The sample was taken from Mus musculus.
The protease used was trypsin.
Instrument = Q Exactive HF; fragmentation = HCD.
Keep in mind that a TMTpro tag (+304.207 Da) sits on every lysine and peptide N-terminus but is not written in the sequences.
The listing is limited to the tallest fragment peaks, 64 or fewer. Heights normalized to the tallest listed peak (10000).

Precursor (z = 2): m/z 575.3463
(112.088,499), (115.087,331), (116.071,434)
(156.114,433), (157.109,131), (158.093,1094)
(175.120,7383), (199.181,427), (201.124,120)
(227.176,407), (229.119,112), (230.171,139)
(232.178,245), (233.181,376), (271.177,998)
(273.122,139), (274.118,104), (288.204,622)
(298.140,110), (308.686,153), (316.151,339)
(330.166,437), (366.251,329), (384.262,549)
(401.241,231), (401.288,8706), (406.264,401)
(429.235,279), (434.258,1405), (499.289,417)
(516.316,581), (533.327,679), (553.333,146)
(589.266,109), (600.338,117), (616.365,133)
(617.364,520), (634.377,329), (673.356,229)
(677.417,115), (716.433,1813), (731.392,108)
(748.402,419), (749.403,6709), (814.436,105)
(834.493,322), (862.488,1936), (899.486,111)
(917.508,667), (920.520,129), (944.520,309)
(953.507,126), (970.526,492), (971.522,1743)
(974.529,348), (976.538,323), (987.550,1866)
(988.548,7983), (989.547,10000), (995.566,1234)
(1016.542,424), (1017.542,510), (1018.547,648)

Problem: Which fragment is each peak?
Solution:
175.12,y1
288.20,y2
401.29,y3
516.32,y4
617.36,y5
716.43,y6
434.26,b1
533.33,b2
634.38,b3
749.40,b4
862.49,b5
157.11,y1-18
158.09,y1-17
271.18,y2-17
384.26,y3-17
499.29,y4-17
600.34,y5-17
616.37,b3-18
731.39,b4-18
406.26,a1
834.49,a5
199.18,internal LL-28
201.12,internal VT
227.18,internal LL
229.12,internal DL
298.14,internal VTD-18
316.15,internal VTD
330.17,internal TDL
429.24,internal VTDL
112.09,Imm-R-17

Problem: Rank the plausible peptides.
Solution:
- EVTDLLR: good, 90%
- EVTDILR: speculative, 5%

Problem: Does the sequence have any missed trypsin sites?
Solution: No, none.

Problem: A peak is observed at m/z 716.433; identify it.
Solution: It is y6 at m/z 716.433: the last 6 residues (VTDLLR), charge 1+.

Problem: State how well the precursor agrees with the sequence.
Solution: The mass error is +4.8 ppm, as the calculated m/z is 575.3436.